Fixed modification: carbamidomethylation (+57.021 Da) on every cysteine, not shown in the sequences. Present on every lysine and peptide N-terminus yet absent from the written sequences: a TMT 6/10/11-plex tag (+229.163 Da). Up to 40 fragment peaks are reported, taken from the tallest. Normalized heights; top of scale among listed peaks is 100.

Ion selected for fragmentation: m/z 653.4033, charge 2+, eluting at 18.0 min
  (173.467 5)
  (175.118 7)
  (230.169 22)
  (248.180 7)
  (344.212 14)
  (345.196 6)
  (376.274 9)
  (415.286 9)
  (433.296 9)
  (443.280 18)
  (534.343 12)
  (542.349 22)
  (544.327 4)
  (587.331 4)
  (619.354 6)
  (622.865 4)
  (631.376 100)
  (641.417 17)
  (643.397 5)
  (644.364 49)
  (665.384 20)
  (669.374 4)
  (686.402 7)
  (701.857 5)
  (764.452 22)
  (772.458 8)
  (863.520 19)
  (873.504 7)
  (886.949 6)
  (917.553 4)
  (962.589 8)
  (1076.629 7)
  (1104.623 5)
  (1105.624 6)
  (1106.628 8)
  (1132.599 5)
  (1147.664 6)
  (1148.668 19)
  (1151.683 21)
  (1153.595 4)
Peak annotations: 376.274 is y1, 433.296 is y2, 534.343 is y3, 665.384 is y4, 764.452 is y5, 863.520 is y6, 962.589 is y7, 344.212 is b1, 443.280 is b2, 542.349 is b3, 641.417 is b4, 772.458 is b5, 873.504 is b6, 415.286 is a2, 230.169 is cleaved tag
Candidates:
- NVVVMTGK: 99%
Modified residues: only the fixed ones; Monoisotopic mass: 1304.7892 Da; Cleavages seen: 7 of 7; Species: Chaetomium thermophilum

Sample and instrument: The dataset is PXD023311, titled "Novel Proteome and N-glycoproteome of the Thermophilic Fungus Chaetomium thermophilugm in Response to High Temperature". The biological material was derived from Thermochaetoides thermophila. Conditions of this sample: strain: CGMCC 3.17990; material: mycelium; medium: CCM medium; time: 3 days growth; temperature: 30, 50 and 55 °C mixed in one TMT set; fraction: 4. The peptides result from digestion with trypsin. Acquisition details: instrument Q Exactive Plus, fragmentation HCD.